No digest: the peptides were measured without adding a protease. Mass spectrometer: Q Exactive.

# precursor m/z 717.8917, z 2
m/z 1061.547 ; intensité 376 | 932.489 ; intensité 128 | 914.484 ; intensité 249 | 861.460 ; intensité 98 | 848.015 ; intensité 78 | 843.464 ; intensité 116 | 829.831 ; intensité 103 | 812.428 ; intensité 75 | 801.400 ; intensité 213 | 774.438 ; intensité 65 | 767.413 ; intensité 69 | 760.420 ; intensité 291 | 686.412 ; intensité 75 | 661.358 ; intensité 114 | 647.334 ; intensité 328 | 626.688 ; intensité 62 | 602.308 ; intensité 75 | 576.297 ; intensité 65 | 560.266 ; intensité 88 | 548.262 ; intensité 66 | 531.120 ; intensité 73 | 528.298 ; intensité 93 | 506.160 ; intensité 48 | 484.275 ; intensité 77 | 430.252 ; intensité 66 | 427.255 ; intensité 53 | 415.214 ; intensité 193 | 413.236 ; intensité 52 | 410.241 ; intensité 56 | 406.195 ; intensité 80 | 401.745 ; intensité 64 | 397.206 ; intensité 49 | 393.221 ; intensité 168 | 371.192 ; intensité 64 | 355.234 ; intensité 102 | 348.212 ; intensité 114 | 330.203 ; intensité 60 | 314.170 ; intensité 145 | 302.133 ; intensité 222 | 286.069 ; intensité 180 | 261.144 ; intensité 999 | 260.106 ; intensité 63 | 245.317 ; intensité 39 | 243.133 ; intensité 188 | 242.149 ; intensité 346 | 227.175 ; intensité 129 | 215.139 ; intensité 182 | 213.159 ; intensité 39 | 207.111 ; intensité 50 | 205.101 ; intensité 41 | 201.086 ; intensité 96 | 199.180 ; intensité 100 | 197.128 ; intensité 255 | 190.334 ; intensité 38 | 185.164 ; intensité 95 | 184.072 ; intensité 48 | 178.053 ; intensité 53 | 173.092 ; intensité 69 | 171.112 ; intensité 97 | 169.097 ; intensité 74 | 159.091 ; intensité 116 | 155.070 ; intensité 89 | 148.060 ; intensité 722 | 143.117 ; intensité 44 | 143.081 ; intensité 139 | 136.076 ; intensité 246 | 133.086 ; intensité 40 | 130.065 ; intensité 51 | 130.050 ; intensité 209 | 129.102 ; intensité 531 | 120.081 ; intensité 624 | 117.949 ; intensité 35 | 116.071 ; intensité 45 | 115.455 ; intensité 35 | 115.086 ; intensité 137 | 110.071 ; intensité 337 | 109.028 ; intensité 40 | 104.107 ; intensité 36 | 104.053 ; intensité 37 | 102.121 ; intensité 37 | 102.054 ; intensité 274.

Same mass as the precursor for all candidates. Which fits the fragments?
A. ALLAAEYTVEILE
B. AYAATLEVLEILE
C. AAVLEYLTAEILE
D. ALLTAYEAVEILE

C fits best. Matching the b and y ions to the spectrum gives 3 for A, 3 for B, 9 for C and 3 for D.

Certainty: very high, 99%
Interpreted peaks: 148.060 y1+; 261.144 y2+; 143.081 b2+; 242.149 b3+; 355.234 b4+; 484.275 b5+; 647.334 b6+; 760.420 b7+; 1061.547 b10+; 130.050 y1-H2O+; 243.133 y2-H2O+; 843.464 b8-H2O+; 115.086 a2+; 143.117 int(AV-CO); 171.112 int(AV); 173.092 int(TA); 185.164 int(VL-CO); 197.128 int(LT-H2O); 199.180 int(IL-CO); 201.086 int(AE); 213.159 int(VL); 215.139 int(LT); 227.175 int(IL); 302.133 int(TAE); 314.170 int(AEI); 406.195 int(LEY); 413.236 int(AVLE); 427.255 int(AEIL); 102.054 imm. E; 136.076 imm. Y